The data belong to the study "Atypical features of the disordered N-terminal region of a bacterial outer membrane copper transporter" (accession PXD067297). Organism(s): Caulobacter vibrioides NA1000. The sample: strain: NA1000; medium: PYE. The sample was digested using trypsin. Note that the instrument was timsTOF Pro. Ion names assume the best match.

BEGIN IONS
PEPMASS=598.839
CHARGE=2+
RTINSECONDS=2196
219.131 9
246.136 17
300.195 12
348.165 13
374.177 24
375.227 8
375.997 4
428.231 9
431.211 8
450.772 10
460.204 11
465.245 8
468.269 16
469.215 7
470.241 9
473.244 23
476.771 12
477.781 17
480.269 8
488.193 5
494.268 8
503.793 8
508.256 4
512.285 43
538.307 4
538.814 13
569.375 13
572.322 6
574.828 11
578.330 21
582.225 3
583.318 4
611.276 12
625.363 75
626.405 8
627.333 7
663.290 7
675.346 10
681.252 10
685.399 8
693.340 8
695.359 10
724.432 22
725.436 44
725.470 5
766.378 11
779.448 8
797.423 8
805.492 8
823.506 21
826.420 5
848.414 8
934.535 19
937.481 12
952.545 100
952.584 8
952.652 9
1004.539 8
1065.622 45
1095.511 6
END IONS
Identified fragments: b3 374.18, y3 375.23, int. VLHD 465.25, y8-17^2 468.27, b4 473.24, y8^2 476.77, y4-18 494.27, y4 512.29, b5 572.32, y5 625.36, b6 685.40, y6 724.43, y7-18 805.49, y7 823.51, y8-18 934.54, b8 937.48, y8 952.55, y9 1065.62
Peptide: MIEVVLHDLK
Confidence: confident
Close rivals: none
Intensity explained: 53%; Bonds covered: 8 of 9; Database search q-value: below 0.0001; Organism: Caulobacter vibrioides; Observed mass: 1195.663 Da